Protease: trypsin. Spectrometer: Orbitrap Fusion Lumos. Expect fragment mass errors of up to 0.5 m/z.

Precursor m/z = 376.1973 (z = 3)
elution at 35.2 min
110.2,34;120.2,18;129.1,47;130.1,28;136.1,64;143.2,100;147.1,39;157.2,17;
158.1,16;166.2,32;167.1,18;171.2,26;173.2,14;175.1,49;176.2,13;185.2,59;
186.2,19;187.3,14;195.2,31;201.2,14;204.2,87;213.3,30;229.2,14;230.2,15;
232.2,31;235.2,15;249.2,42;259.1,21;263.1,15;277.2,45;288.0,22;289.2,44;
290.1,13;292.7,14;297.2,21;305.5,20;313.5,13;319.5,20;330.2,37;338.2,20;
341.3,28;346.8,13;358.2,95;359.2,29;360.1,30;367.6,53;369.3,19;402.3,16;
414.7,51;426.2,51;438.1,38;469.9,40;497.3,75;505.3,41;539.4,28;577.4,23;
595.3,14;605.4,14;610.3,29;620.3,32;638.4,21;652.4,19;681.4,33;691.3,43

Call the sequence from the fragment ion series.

Precursor m/z = 376.1973, charge = 3+, neutral mass = 1125.570 Da.

Reading from the C-terminal end, the y series starts at water plus a proton (19.018):
y1 175.1: +156.1 = R
y2 232.2: +57.1 = G
y3 369.3: +137.1 = H
y4 426.2: +56.9 = G
y5 497.3: +71.1 = A
y6 610.3: +113.0 = L/I
y7 681.4: +71.1 = A
Step from the final y ion to the whole peptide (MH+): 445.2 = a gap, left open

The steps fix [445.2]ALAGHGR, where a mass stands for residues that they leave open. L stands for leucine or isoleucine, which have the same mass.

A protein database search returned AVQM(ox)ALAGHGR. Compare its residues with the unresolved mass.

- AVQM(ox): calculated 445.200, observed 445.2
Its calculated mass is 1125.571 Da, and the precursor gives 1125.570.

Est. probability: 0.99
Matched peaks:
ion	m/z
imm. H	110.2
a2	143.2
b2	171.2
y1	175.1
y2	232.2
y5²⁺	249.2
b5²⁺	259.1
y7²⁺	341.3
y3	369.3
y8²⁺	414.7
y4	426.2
y5	497.3
y6	610.3
y7	681.4